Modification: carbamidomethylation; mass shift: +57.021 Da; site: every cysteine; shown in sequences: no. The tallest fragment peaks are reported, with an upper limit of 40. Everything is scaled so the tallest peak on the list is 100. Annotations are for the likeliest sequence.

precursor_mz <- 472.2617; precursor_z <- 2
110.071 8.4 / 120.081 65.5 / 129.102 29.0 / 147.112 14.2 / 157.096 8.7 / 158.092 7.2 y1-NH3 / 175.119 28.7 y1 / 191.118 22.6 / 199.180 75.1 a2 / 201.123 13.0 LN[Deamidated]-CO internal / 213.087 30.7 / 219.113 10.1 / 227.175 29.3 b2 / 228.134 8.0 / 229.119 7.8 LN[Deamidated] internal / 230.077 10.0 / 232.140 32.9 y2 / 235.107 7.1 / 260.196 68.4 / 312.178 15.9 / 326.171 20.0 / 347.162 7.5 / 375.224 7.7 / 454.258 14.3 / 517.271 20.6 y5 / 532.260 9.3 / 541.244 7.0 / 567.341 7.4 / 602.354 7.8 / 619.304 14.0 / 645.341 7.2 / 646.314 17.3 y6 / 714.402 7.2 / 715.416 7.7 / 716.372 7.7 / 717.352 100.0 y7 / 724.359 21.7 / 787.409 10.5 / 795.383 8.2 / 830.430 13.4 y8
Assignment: IIAEGLN[Deamidated]GR, very strong, 98%
PTMs: deamidation on N7
Elemental formula: C40H70N12O14
Mass error: -4.9 ppm
Matched intensity: 43%
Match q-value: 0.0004

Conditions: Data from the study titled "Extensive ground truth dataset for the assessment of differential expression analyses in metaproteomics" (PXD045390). A ground-truth metaproteomics dataset built to benchmark statistical methods for differential protein abundance. Six microbes were grown in biological quadruplicate under one or two conditions (temperature, light, medium, or closely related strains) and their peptides were mixed at defined ratios into three background matrices (mouse feces, sterile corn root, gnotobiotic mouse feces), giving 13 mixes of different complexity in quadruplicate; pure cultures were also measured. Proteolysis: trypsin. Spectra from Orbitrap Exploris 480, fragmentation method HCD.